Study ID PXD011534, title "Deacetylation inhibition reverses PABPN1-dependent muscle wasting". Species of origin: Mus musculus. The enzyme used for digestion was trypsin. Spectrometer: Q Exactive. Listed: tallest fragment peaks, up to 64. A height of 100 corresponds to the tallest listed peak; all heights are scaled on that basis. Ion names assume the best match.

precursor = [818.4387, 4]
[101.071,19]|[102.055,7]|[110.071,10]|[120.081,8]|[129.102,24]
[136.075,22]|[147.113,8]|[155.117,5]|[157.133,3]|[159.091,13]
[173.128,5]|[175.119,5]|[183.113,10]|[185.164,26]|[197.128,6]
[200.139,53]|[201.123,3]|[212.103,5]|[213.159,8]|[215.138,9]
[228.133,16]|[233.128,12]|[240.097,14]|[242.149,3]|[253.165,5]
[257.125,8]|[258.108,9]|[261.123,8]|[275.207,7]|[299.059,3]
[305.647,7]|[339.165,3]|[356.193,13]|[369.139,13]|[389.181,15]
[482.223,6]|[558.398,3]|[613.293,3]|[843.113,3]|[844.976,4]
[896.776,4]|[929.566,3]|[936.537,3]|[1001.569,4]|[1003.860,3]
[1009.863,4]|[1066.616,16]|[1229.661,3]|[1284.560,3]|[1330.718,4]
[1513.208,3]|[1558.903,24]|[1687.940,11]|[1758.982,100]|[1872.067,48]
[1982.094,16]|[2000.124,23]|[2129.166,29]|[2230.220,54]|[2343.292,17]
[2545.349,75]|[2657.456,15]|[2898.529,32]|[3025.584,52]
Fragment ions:
imm. Q: 101.071
imm. E: 102.055
imm. H: 110.071
y1-18: 129.102
y1: 147.113
int. IS-28: 173.128
int. IS-18: 183.113
int. LT-18: 197.128
a2: 200.139
int. IS: 201.123
int. LT: 215.138
b2: 228.133
int. QE-18: 240.097
int. LQ: 242.149
int. QQ: 257.125
int. QE: 258.108
y2: 275.207
b3-17: 339.165
b3: 356.193
y4: 558.398
b5: 613.293
y7: 929.566
y16^2: 936.537
y8: 1066.616
y21^2: 1229.661
y13: 1558.903
y14: 1687.940
y15: 1758.982
y16: 1872.067
y17: 2000.124
y18: 2129.166
y19: 2230.220
y20: 2343.292
y22: 2545.349
y25-17: 2898.529
y26-18: 3025.584
Peptide call: NLQQEISDLTEQIAEGGKHIHELEK[+42.0106]IKK
Confidence: 95%
Runners-up: n/a
PTMs: acetylation on K25
Monoisotopic mass: 3269.7256 Da
Mass error: +0.0 ppm
Measured neutral mass: 3269.726 Da
Order not fixed by the main ion series: N1-L2, Q4-E5, G16-I20, E22-E24, K25-I26